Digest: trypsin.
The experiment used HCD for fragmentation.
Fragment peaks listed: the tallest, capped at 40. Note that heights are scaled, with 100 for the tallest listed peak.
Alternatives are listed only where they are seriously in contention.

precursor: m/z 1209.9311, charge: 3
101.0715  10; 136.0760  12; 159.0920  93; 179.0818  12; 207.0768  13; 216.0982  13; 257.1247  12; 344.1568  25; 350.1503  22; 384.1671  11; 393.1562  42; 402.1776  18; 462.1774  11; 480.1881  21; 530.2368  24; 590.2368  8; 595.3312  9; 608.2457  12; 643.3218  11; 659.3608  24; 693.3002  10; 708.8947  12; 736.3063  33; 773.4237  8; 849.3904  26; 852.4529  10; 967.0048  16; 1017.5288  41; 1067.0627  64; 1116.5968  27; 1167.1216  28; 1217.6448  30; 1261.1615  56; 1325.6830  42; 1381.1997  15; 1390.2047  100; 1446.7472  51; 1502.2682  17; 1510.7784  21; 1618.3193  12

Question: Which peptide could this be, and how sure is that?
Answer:
1. (+43.01)-YWSQQIEESTTVVTTQSAEVGAAETTLTELRR | 99%

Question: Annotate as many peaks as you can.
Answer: {"imm(Q)": 101.07, "imm(Y)": 136.08, "imm(W)": 159.09, "a1": 179.08, "b1": 207.08, "SQ internal": 216.10, "QQ internal": 257.12, "SQQ internal": 344.16, "WSQ-18 internal": 384.17, "b2": 393.16, "WSQ internal": 402.18, "b3-18": 462.18, "b3": 480.19, "WSQQ internal": 530.24, "b4-18": 590.24, "y10^2": 595.33, "b4": 608.25, "y12^2": 659.36, "y13^2": 708.89, "b5": 736.31, "y14^2": 773.42, "b6": 849.39, "y16^2": 852.45, "y18^2": 967.00, "y19^2": 1017.53, "y20^2": 1067.06, "y21^2": 1116.60, "y22^2": 1167.12, "y23^2": 1217.64, "y24^2": 1261.16, "y25^2": 1325.68, "y26-18^2": 1381.20, "y26^2": 1390.20, "y27^2": 1446.75, "y28-17^2": 1502.27, "y28^2": 1510.78, "y30^2": 1618.32}

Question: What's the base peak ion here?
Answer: mz=1390.2047; ion=y26^2; description=the last 26 residues (EESTTVVTTQSAEVGAAETTLTELRR), charge 2+

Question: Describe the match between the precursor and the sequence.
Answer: Expected m/z 1209.9306; deviation +0.4 ppm.

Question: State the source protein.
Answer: Keratin, type I cytoskeletal 18 (KRT18, P05783), residues 270 to 301.

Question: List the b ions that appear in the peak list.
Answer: b1, b2, b3, b4, b5 and b6.